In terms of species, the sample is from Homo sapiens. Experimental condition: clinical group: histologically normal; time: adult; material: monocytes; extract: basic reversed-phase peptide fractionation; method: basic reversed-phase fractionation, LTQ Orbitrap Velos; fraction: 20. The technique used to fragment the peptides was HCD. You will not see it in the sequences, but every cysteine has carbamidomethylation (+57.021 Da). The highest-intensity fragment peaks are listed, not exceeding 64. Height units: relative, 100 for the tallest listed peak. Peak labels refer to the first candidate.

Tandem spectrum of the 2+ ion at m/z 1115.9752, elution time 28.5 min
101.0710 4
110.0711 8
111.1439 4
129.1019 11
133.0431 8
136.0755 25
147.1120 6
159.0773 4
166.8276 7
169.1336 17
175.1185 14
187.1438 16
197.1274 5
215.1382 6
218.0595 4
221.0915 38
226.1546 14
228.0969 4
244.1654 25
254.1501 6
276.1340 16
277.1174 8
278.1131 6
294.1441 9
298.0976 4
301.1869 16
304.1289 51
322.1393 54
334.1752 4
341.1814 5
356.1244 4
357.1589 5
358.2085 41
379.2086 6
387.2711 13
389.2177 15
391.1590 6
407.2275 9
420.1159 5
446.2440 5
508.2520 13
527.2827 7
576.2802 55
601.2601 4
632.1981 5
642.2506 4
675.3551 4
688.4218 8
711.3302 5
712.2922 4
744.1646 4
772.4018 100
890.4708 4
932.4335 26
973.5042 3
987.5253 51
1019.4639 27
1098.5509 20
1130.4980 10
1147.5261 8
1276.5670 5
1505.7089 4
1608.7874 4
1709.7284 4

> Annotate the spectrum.
147.1120: y1 +K, 244.1654: y2 +P, 301.1869: y3 +G, 358.2085: y4 +G, 576.2802: y6 +MS, 675.3551: y7 +V, 772.4018: y8 +P, 932.4335: y9 +C, 1019.4639: y10 +S, 1147.5261: y11 +Q, 1276.5670: y12 +E, 221.0915: b2 +YG, 322.1393: b3 +T, 129.1019: y1-H2O, 226.1546: y2-H2O, 341.1814: y4-NH3, 1130.4980: y11-NH3, 304.1289: b3-H2O, 294.1441: a3, 159.0773: internal GT, 169.1336: internal PV-CO, 187.1438: internal TI-CO, 197.1274: internal PV, 215.1382: internal TI, 218.0595: internal GC, 357.1589: internal CPV, 420.1159: internal SDGC, 101.0710: Imm-Q, 133.0431: Imm-C(cam), 136.0755: Imm-Y

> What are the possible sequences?
YGTISDGCTEQSCPVMSGGPK [confident, 99%]

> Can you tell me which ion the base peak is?
The peak at m/z 772.4018 is assigned to y8, which represents the last 8 residues (PVMSGGPK), charge 1+.

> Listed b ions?
b2 and b3.

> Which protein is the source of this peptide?
MOB kinase activator 3A (MOB3A, Q96BX8), residues 76 to 96.